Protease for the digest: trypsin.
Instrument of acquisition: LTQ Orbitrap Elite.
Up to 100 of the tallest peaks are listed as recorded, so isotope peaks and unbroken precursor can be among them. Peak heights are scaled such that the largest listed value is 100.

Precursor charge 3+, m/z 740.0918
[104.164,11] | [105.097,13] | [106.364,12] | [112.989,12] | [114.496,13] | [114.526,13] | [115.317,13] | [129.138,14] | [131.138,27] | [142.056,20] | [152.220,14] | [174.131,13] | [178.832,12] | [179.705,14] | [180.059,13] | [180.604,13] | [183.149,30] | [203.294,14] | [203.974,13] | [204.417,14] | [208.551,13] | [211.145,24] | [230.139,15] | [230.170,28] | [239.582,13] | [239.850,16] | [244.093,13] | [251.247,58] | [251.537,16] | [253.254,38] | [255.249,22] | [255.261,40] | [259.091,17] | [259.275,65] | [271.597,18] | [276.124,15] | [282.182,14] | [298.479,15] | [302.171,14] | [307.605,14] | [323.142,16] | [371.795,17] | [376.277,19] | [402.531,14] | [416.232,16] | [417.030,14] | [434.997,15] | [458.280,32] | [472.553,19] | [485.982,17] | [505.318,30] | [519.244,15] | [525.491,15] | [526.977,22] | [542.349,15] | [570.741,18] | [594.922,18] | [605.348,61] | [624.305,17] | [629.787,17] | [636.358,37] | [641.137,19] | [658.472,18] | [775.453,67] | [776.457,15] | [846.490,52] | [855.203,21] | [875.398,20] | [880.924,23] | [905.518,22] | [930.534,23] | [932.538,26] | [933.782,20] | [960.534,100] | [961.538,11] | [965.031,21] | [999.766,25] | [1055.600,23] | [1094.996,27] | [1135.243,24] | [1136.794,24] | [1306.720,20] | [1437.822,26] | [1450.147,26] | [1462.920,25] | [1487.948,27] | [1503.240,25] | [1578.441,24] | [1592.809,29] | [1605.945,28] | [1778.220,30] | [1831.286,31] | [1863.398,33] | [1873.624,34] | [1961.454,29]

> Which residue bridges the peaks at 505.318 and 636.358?
The interval measures 131.040 and matches methionine (M), residue mass 131.040.

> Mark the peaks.
y_1 = 376.277; y_2 = 505.318; y_3 = 636.358; y_15^2 = 930.534; b_2 = 458.280; b_3 = 605.348; b_5 = 775.453; b_6 = 846.490; b_7 = 960.534; a_7 = 932.538; intact tag = 230.170; reporter ion = 129.138; reporter ion = 131.138; b_5+i = 776.457; b_7+i = 961.538

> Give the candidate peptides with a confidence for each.
(+229.16)-EVFIGANPLAIDLMEK(+229.16) (prob. 99%)

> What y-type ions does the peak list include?
y1, y2, y3 and y15.